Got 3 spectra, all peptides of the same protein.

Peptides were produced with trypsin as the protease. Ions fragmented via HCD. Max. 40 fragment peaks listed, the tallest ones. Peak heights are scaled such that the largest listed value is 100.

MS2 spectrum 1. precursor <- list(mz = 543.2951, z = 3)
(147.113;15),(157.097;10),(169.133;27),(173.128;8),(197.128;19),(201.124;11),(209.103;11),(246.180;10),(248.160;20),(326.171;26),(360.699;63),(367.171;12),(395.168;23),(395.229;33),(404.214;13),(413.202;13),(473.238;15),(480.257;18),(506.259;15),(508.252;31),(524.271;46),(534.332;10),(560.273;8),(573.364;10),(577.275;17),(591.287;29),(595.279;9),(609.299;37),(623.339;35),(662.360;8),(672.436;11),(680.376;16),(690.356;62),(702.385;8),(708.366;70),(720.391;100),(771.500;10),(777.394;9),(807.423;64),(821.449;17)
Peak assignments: 147.113 y1 | 169.133 internal PV-CO | 173.128 internal TV-CO | 197.128 internal PV | 201.124 internal TV | 209.103 internal AH | 248.160 y2 | 326.171 internal PVE | 360.699 y6^2+ | 367.171 a4 | 395.168 b4 | 395.229 y3 | 404.214 y7^2+ | 413.202 internal SPVE | 473.238 internal PVEF | 480.257 a5 | 506.259 y4-H2O | 508.252 b5 | 524.271 y4 | 591.287 b6-H2O | 609.299 b6 | 623.339 y5 | 680.376 a7 | 690.356 b7-H2O | 702.385 y6-H2O | 708.366 b7 | 720.391 y6 | 807.423 y7 | 821.449 b8
Best candidate: GEAHITVISPVEFTK (99%)

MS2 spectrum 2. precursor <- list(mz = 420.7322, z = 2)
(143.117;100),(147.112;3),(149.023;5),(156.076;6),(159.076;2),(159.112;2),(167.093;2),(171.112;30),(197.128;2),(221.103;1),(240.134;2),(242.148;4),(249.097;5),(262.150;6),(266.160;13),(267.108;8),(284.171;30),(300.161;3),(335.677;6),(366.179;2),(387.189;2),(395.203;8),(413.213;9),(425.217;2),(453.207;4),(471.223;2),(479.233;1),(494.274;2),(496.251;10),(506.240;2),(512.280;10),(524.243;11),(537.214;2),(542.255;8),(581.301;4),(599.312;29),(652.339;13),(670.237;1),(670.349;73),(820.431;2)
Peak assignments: 143.117 a2 | 147.112 y1 | 159.076 internal AS | 171.112 b2 | 242.148 b3 | 249.097 internal EH-H2O | 266.160 y2-H2O | 267.108 internal EH | 284.171 y2 | 300.161 y5^2+ | 335.677 y6^2+ | 395.203 y3-H2O | 413.213 y3 | 453.207 internal SVEH | 494.274 y4-H2O | 512.280 y4 | 581.301 y5-H2O | 599.312 y5 | 652.339 y6-H2O | 670.349 y6
Best candidate: GIASVEHK (99%)

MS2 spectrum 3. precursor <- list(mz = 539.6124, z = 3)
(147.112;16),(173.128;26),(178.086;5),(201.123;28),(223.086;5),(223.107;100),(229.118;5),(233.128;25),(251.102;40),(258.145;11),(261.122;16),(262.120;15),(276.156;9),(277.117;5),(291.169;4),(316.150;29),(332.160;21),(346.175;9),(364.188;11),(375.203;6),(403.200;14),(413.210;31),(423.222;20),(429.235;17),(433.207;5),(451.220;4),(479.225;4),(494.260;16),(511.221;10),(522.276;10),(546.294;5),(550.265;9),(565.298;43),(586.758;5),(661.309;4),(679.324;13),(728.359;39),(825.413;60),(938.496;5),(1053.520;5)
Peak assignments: 147.112 y1 | 173.128 internal LS-CO | 201.123 internal LS | 223.107 a2 | 229.118 internal LD | 233.128 internal PY-CO | 251.102 b2 | 258.145 y2-H2O | 261.122 internal PY | 276.156 y2 | 277.117 internal FE | 316.150 internal SLD | 332.160 internal PYA | 346.175 b3-H2O | 364.188 b3 | 403.200 internal PYAA | 413.210 y7^2+ | 423.222 y3 | 429.235 internal LSLD | 433.207 b4-H2O | 451.220 b4 | 494.260 y4 | 546.294 b5-H2O | 550.265 internal PYAAF | 565.298 y5 | 679.324 b6 | 728.359 y6 | 825.413 y7 | 938.496 y8 | 1053.520 y9
Best candidate: SYLSLDLPYAAFEK (99%)

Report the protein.
Swiss Army Knife 2H phosphoesterase domain-containing protein (B9G79_08870, A0A1Z3N891, Bdellovibrio bacteriovorus).

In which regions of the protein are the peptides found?
GIASVEHK (42-49), SYLSLDLPYAAFEK (53-66), GEAHITVISPVEFTK (83-97).

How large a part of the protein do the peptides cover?
18% (37 of 210 residues).